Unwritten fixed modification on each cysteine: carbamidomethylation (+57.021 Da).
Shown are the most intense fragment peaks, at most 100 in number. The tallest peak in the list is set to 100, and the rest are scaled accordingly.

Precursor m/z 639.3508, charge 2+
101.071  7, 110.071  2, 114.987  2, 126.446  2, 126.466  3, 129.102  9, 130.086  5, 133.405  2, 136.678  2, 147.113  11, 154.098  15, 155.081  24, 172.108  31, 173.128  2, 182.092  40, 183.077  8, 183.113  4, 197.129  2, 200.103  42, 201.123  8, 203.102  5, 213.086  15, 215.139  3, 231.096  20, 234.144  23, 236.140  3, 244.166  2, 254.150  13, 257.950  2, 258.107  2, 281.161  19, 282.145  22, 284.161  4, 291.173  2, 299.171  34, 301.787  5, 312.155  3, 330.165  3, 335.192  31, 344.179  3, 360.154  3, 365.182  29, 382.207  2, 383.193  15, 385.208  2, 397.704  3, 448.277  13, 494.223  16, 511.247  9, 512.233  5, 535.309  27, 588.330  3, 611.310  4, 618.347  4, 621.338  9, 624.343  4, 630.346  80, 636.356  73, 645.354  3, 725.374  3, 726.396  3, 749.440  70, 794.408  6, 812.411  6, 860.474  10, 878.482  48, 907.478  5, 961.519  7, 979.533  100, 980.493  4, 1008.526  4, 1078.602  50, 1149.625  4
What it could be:
1. QAVTEITSLTSK - 99%
Modifications: none; Chemical formula: C54H96N14O21; Calculated mass: 1276.6874 Da; Error: -0.3 ppm; Matched intensity: 83%; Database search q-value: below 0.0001; Precursor neutral mass: 1276.687 Da; Residues whose order the peaks leave open: none
Matched peaks: 979.533: y9, 630.346: prec-H2O^2+, 636.356: y6, 749.440: y7, 1078.602: y10, 878.482: y8, 200.103: b2, 182.092: b2-H2O, 299.171: b3, 172.108: a2, 335.192: y3, 535.309: y5, 234.144: y2, 282.145: b3-NH3, 231.096: TE internal, 281.161: b3-H2O, 383.193: b4-NH3, 213.086: TE-H2O internal, 448.277: y4, 147.113: y1, 860.474: y8-H2O, 511.247: b5-H2O, 129.102: y1-H2O, 201.123: VT internal, 183.077: b2-NH3, 961.519: y9-H2O, 101.071: a1, 812.411: b8-H2O, 203.102: TE-CO internal, 512.233: b5-NH3, 130.086: y1-NH3, 1149.625: y11, 183.113: VT-H2O internal, 618.347: y6-H2O, 344.179: TEI internal, 312.155: VTE-H2O internal, 330.165: VTE internal, 215.139: IT internal, 382.207: b4-H2O, 173.128: VT-CO internal, 197.129: IT-H2O internal

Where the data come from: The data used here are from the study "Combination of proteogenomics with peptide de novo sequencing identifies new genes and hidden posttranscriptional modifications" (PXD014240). Sampled organism(s): Sordaria macrospora. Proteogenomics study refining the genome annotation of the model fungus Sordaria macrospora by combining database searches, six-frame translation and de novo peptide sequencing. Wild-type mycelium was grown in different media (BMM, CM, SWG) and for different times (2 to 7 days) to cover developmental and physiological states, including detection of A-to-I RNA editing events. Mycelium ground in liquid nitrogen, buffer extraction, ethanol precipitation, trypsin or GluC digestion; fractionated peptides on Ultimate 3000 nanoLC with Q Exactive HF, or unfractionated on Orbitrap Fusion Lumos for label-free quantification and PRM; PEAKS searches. Recorded for this sample: strain: R19027 (wild type); genotype: wild type; genome: PRJNA391581; material: mycelium; time: 7 days; medium: BMM liquid medium; method: trypsin digestion, pH 8. Digestion was done with trypsin.